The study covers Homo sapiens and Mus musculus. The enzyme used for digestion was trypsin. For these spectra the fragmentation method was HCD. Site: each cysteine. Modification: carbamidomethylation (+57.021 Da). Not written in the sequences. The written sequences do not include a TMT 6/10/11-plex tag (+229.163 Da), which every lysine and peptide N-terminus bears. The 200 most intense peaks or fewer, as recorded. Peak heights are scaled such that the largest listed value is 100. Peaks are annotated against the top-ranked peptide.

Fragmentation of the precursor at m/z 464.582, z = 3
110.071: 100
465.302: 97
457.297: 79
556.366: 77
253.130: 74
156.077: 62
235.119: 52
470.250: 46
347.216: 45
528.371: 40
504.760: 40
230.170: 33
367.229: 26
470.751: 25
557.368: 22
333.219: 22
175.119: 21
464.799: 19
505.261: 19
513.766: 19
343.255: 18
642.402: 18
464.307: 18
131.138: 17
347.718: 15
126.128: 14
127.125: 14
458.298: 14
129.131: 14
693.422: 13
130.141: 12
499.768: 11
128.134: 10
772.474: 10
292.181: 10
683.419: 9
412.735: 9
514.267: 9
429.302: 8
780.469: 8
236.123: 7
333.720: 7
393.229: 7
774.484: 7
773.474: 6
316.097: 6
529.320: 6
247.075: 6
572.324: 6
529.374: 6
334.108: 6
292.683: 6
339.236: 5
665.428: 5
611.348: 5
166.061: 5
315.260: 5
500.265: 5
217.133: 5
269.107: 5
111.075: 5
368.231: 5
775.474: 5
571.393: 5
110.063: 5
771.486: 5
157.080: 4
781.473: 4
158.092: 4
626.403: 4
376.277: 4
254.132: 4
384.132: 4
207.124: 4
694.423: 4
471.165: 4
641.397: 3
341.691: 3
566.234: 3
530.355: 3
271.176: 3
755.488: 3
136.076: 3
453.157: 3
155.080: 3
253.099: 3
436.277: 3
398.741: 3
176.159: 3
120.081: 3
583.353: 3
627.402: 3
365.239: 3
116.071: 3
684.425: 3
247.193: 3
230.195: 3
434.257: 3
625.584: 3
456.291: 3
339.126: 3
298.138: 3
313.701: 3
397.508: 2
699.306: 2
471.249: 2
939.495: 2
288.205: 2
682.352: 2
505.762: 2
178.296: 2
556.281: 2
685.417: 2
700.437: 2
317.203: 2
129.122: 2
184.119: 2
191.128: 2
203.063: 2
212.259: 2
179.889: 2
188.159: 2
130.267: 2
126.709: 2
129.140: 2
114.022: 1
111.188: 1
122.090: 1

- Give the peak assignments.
  Imm-H at 110.071; Imm-H isotope at 111.075; tag reporter at 126.128; tag reporter at 127.125; tag reporter at 128.134; tag reporter at 129.131; tag reporter at 129.140; tag reporter at 130.141; tag reporter at 131.138; y1 at 156.077; y1 isotope at 157.080; tag ion at 230.170; y2-H2O at 235.119; y2-H2O isotope at 236.123; int MD at 247.075; y2 at 253.130; y2 isotope at 254.132; int HM at 269.107; a1 at 315.260; int MDS-H2O at 316.097; int MDS at 334.108; b1 at 343.255; b4++ at 347.216; b4++ isotope at 347.718; int HMD at 384.132; b5++ at 412.735; a2 at 429.302; b2 at 457.297; b2 isotope at 458.298; b6++ at 470.250; b6++ isotope at 470.751; int HMDS at 471.165; b6++ 2nd isotope at 471.249; b7-H2O++ at 504.760; b7-H2O++ isotope at 505.261; b7-H2O++ 2nd isotope at 505.762; b7++ at 513.766; b7++ isotope at 514.267; a3 at 528.371; a3 isotope at 529.374; b3 at 556.366; b3 isotope at 557.368; a4 at 665.428; b4 at 693.422; b4 isotope at 694.423; b6 at 939.495

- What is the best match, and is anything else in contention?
  LNVHMDSIPH
Estimated probability: 99%

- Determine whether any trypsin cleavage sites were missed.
  Count: 0.

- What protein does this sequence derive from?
  Thioredoxin reductase-like selenoprotein T (SELENOT, P62341, Homo sapiens), residues 183 to 192 (not unique: other genes encoding it, 1).

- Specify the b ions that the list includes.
  b1, b2, b3, b4, b5, b6 and b7.